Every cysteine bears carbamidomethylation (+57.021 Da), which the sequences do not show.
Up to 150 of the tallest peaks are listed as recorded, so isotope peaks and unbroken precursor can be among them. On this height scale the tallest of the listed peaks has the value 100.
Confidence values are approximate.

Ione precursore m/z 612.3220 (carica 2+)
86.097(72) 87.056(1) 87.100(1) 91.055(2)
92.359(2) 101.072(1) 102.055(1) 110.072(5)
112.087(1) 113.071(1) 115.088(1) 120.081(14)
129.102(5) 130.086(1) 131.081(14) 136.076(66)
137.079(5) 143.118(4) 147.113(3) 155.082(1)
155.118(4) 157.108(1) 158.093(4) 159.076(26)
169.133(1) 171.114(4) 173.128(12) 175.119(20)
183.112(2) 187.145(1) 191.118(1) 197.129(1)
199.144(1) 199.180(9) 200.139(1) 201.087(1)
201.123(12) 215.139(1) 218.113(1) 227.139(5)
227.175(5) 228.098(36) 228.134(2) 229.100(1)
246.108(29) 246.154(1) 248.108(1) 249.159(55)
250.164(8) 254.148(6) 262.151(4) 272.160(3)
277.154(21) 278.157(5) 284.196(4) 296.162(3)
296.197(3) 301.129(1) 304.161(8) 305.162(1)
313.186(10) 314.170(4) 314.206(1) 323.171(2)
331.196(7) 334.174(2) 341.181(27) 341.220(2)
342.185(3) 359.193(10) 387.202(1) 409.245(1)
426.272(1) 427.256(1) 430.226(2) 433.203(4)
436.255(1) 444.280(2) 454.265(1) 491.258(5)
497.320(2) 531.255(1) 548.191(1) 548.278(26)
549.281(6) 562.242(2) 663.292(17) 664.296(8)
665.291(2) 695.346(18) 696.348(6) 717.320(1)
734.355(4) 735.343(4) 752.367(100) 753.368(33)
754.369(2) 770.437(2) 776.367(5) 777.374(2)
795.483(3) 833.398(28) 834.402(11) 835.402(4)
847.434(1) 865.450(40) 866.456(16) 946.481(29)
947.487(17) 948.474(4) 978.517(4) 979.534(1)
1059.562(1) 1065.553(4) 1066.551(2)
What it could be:
1. SASLLGFGSGTAR, probability 0.99
Mods: none
Precursor mass error: -0.9 ppm
Backbone bonds with an ion: 9 of 12
Protein: Cucumisin (LOC100793805, K7M592)
Organism: Glycine max
Neutral mass: 1222.629 Da
Peaks accounted for:
m/z 752.37: y8
m/z 86.10: immonium L/I
m/z 865.45: y9
m/z 228.10: b3-18
m/z 753.37: y8 isotope
m/z 246.11: b3
m/z 341.18: b4-18
m/z 548.28: y6
m/z 159.08: b2
m/z 175.12: y1
m/z 695.35: y7
m/z 866.46: y9 isotope
m/z 131.08: a2
m/z 120.08: immonium F
m/z 201.12: int SL
m/z 173.13: int SL-28
m/z 359.19: b4
m/z 199.18: int LL-28
m/z 331.20: a4
m/z 549.28: y6 isotope
m/z 696.35: y7 isotope
m/z 254.15: int ASL-18
m/z 491.26: y5
m/z 227.18: int LL
m/z 735.34: y8-17
m/z 143.12: int LG-28
m/z 171.11: int LG
m/z 158.09: y1-17
m/z 284.20: int LLG
m/z 734.36: y8-18
m/z 272.16: int ASL
m/z 296.20: int SLL-18
m/z 342.19: b4-18 isotope
m/z 183.11: int SL-18
m/z 754.37: y8 2nd isotope
m/z 454.27: b5-18
m/z 847.43: y9-18
m/z 87.10: immonium L/I isotope
m/z 314.21: int SLL
m/z 218.11: a3
m/z 531.26: y6-17
m/z 246.15: y2
m/z 387.20: y4-17
m/z 229.10: b3-18 isotope
m/z 112.09: immonium R-17
m/z 157.11: y1-18

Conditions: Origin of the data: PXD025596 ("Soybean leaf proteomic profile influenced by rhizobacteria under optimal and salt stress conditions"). Sample species: Glycine max. Experimental condition: material: leaf; setting: growth chamber, vermiculite; time: 28 days after planting. Digested with trypsin. Instrument of acquisition: Q Exactive HF.